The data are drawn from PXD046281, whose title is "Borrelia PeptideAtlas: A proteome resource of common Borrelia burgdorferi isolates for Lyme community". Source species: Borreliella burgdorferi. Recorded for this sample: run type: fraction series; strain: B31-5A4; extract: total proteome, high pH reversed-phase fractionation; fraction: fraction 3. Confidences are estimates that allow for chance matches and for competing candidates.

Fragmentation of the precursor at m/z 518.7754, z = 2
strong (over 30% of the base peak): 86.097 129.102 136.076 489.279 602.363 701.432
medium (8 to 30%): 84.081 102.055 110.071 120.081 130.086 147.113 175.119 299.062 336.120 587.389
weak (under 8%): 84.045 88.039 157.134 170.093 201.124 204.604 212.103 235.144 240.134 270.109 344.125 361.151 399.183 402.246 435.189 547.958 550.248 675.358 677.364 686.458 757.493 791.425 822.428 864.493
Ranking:
#1 N(+0.98)GYVNLDIK (0.85)
#2 other (0.15)
Calculated monoisotopic mass: 1035.5237 Da
Mass error: +12.1 ppm
Observed mass: 1035.536 Da
Matched peaks:
84.081 → imm. K-17
86.097 → imm. L/I
88.039 → a1
129.102 → y1-18
130.086 → y1-17
136.076 → imm. Y
147.113 → y1
336.120 → b3
435.189 → b4
602.363 → y5
701.432 → y6
864.493 → y7